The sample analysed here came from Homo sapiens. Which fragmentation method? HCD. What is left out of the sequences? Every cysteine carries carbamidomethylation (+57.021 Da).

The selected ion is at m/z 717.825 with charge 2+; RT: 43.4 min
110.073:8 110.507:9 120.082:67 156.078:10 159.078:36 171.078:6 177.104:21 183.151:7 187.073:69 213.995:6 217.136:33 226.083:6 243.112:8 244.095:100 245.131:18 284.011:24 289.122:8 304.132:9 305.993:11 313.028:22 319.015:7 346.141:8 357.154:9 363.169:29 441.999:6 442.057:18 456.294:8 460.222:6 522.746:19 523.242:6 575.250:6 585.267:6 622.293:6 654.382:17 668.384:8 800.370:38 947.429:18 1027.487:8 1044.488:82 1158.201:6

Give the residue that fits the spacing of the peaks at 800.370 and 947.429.
Between the peaks lies a gap of 147.059, matching phenylalanine (F), for which the residue mass is 147.068.

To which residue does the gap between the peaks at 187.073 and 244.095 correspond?
Between the peaks lies a gap of 57.022, matching glycine (G), for which the residue mass is 57.021.

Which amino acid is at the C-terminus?
Histidine, i.e. H.

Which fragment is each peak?
156.078 y1, 243.112 y2, 357.154 y3, 585.267 y5, 800.370 y7, 947.429 y8, 1044.488 y9, 522.746 y9(2+), 187.073 b2, 244.095 b3, 226.083 b3-18, 159.078 a2, 217.136 internal FP-28, 245.131 internal FP, 363.169 internal FSQ, 460.222 internal PFSQ, 575.250 internal PFSQD, 110.073 immonium H, 120.082 immonium F

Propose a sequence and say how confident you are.
DAGFPFSQDINSH
Match probability: 0.99

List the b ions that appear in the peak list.
b2 and b3.

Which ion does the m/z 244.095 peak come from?
The identity of the m/z 244.095 peak is b3: the first 3 residues (DAG), charge 1+.